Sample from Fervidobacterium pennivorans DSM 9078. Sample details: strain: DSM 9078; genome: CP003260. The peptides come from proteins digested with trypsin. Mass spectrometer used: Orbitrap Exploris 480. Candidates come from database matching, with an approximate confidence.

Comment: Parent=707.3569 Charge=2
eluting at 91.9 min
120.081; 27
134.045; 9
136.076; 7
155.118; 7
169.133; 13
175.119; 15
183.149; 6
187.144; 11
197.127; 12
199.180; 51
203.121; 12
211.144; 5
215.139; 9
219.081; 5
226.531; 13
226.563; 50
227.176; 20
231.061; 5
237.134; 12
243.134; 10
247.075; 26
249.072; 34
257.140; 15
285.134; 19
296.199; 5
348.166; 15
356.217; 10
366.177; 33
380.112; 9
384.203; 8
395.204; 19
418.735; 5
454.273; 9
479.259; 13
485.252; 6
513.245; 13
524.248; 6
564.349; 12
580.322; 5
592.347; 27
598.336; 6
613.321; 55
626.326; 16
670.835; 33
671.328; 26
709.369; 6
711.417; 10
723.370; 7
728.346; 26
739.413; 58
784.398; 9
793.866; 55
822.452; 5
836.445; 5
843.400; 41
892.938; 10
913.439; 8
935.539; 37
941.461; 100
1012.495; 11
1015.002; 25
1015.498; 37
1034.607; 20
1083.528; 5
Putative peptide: ILEVHFPVVMDD (confidence 99%)
Modified residues: none | Elemental formula: C65H100N14O19S | Theoretical neutral mass: 1412.7010 Da | Precursor error: -1.2 ppm | Cleavages seen: 9 of 11 | Source protein: Glutamate dehydrogenase (Ferpe_1357, H9UD41) | Position in protein: 46-57 | Peptide ends: one end was not made by the enzyme
Peak identities: 739.41 (b6); 199.18 (a2); 935.54 (b8); 249.07 (y2); 366.18 (internal EVH); 592.35 (b5); 120.08 (immonium F); 1034.61 (b9); 227.18 (b2); 348.17 (internal EVH-18); 513.25 (internal EVHF); 479.26 (internal LEVH); 564.35 (a5); 356.22 (b3); 711.42 (a6); 380.11 (y3); 134.05 (y1); 384.20 (internal VHF); 418.74 (b7(2+)); 296.20 (internal PVV); 231.06 (y2-18)